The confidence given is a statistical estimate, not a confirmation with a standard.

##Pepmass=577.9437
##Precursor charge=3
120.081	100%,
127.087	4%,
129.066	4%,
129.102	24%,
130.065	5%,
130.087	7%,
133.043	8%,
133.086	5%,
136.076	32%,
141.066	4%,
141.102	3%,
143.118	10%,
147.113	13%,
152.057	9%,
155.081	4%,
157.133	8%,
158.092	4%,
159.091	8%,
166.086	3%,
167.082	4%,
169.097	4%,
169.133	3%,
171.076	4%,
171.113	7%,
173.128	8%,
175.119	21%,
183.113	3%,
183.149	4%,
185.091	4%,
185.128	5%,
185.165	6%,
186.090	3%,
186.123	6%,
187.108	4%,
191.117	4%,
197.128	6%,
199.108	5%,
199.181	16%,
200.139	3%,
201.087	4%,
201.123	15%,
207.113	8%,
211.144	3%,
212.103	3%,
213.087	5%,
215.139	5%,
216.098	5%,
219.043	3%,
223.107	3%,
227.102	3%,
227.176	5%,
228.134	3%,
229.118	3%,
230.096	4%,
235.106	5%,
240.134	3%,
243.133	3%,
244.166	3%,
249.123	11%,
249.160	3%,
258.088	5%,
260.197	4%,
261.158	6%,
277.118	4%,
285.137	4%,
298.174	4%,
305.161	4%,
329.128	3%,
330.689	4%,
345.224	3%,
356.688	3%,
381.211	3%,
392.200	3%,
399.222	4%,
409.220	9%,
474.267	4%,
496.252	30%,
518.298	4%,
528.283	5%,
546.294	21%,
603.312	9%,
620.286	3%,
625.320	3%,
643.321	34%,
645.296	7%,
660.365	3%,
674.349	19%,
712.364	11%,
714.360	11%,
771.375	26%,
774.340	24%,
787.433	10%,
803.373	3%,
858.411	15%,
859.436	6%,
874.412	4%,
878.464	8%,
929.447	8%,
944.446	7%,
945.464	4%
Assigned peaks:
- y1, 175.119
- y3, 409.220
- y4, 496.252
- y5, 643.321
- y6, 714.360
- y7, 771.375
- y8, 858.411
- y9, 929.447
- b2, 199.108
- b4, 399.222
- b5, 546.294
- b7, 803.373
- b8, 874.412
- y1-17, 158.092
- y2-17, 305.161
- b4-18, 381.211
- b5-18, 528.283
- a2, 171.113
- a5, 518.298
- ASG internal, 216.098
- PSL internal, 298.174
- PC(cam)A internal, 329.128
- imm. F, 120.081
- imm. C(cam), 133.043
Proposed peptide: TPSLFPC(cam)ASGAFSSFR
Probability correct: 99%
Mods: carbamidomethylation on C7
Theoretical neutral mass: 1730.8086 Da
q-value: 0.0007
From protein: Galectin-3-binding protein (Lgals3bp, Q07797)
Taxon: Mus musculus
Neutral mass: 1730.809 Da

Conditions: Origin (species): Mus musculus. Conditions of this sample: strain: NOD; material: pancreatic islets. The peptides come from proteins digested with trypsin. Recorded on timsTOF. Fragment m/z values are singly charged equivalents where a charge could be assigned, and as recorded otherwise.